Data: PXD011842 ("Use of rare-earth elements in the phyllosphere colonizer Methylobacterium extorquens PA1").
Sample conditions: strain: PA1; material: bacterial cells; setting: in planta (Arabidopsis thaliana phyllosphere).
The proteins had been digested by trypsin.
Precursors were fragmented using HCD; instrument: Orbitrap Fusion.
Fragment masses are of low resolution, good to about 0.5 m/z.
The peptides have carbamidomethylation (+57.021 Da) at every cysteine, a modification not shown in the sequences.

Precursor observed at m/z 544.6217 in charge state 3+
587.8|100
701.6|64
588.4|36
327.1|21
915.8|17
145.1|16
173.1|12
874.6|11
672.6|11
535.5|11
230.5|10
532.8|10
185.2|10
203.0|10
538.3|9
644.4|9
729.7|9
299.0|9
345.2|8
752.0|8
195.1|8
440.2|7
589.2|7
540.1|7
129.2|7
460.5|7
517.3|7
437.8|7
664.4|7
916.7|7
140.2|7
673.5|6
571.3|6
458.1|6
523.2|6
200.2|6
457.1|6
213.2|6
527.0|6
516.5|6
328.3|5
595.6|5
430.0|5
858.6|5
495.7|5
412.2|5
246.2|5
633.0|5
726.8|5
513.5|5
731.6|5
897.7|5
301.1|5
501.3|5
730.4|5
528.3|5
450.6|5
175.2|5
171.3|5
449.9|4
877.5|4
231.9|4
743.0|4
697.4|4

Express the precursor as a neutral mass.
From (m/z − 1.00728) × 3 we get 1630.843 Da.

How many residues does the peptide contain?
16 residues in total.

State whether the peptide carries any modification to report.
No reportable modification.

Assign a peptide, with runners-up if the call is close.
ETGGLSGRPLFGPSTR, 0.99

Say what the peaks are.
- 175.2: y_1
- 230.5: y_4++
- 517.3: y_5
- 874.6: y_8
- 437.8: y_8++
- 587.8: y_11++
- 644.4: y_12++
- 672.6: y_13++
- 701.6: y_14++
- 752.0: y_15++
- 729.7: b_15++
- 535.5: y_10-H2O++
- 213.2: b_2-H2O
- 327.1: b_4-H2O
- 440.2: b_5-H2O
- 203.0: a_2
- 173.1: b_4++ or y_3-H2O++
- 345.2: b_4 or y_3-H2O

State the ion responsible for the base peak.
m/z 587.8, ion y_11++, the last 11 residues (SGRPLFGPSTR), charge 2+.